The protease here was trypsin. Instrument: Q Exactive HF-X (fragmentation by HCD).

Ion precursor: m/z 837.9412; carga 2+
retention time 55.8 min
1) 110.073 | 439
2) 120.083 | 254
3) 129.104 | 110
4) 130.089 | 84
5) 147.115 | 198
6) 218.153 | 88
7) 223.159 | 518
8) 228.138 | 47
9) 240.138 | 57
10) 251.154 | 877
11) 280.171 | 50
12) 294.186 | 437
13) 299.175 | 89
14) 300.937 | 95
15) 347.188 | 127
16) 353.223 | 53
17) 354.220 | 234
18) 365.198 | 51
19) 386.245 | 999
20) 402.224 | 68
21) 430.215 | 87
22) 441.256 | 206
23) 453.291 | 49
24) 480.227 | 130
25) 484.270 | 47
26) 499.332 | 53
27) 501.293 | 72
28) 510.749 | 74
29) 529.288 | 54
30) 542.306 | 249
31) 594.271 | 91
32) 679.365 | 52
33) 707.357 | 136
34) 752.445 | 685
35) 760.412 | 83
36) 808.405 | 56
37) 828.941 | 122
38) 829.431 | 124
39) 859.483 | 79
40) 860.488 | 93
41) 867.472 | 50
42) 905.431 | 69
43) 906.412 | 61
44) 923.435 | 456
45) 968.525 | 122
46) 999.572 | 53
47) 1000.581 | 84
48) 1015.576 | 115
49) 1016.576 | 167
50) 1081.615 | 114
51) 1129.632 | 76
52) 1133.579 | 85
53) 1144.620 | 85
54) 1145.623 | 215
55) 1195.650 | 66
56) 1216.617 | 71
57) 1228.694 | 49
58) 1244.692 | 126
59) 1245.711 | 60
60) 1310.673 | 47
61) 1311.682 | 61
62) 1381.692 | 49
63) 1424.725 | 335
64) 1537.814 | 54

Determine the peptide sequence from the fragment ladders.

At charge 2+, a precursor m/z of 837.9412 gives a neutral mass of 1673.868 Da.

y ions read from the C-terminal end; the starting point is water plus a proton (19.018):
y1 147.115: +128.097 = K
y2 294.186: +147.071 = F
y3 441.256: +147.070 = F
y4 542.306: +101.050 = T
y6 752.445: +210.139 = tentatively L/I + P, order unknown
y7 867.472: +115.027 = D
y8 968.525: +101.053 = T
y9 1081.615: +113.090 = L/I
y10 1195.650: +114.035 = N
y11 1310.673: +115.023 = D
y12 1424.725: +114.052 = N
y13 1537.814: +113.089 = L/I
From the last y ion to the intact peptide (MH+): 137.06 = H

Starting from a proton (1.007), the b series reads from the N-terminus:
b2 251.154: +250.147 = tentatively H + L/I, order unknown
b3 365.198: +114.044 = N
b4 480.227: +115.029 = D
b5 594.271: +114.044 = N
b6 707.357: +113.086 = L/I
b7 808.405: +101.048 = T
b8 923.435: +115.030 = D
b10 1133.579: +210.144 = tentatively L/I + P, order unknown
b12 1381.692: +248.113 = tentatively F + T, order unknown
Last b ion to whole peptide (MH+, less water): 275.17 = tentatively F + K, order unknown

What the steps support is HLNDNLTD<gap 210.144>TFFK; they leave the rest open. Mass does not tell L from I, so L stands for either.

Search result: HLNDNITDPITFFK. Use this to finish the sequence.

The gap of 210.144 is PI, calculated 210.137.
The peptide's calculated mass is 1673.841 Da.

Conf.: 0.99
Ions assigned: 110.073: H immonium | 120.083: F immonium | 129.104: y(1)-H2O | 130.089: y(1)-NH3 | 147.115: y(1) | 223.159: a(2) | 228.138: int. LN | 251.154: b(2) | 294.186: y(2) | 347.188: b(3)-H2O | 365.198: b(3) | 441.256: y(3) | 480.227: b(4) | 510.749: b(9)^2+ | 542.306: y(4) | 594.271: b(5) | 679.365: a(6) | 707.357: b(6) | 752.445: y(6) | 808.405: b(7) | 828.941: prec-H2O^2+ | 829.431: prec-NH3^2+ | 867.472: y(7) | 905.431: b(8)-H2O | 906.412: b(8)-NH3 | 923.435: b(8) | 968.525: y(8) | 1081.615: y(9) | 1133.579: b(10) | 1195.650: y(10) | 1216.617: b(11)-H2O | 1310.673: y(11) | 1311.682: y(11) iso1 | 1381.692: b(12) | 1424.725: y(12) | 1537.814: y(13)
Likely interfering peptide: AGLGMVEGVVNM[Oxidation]IPAAK/2 at m/z 836.95, with 218.153: y(2) | 299.175: b(4) | 386.245: y(4) | 430.215: b(5) | 499.332: y(5) | 529.288: b(6) | 760.412: y(7) | 859.483: y(8) | 1015.576: y(10) | 1144.620: y(11)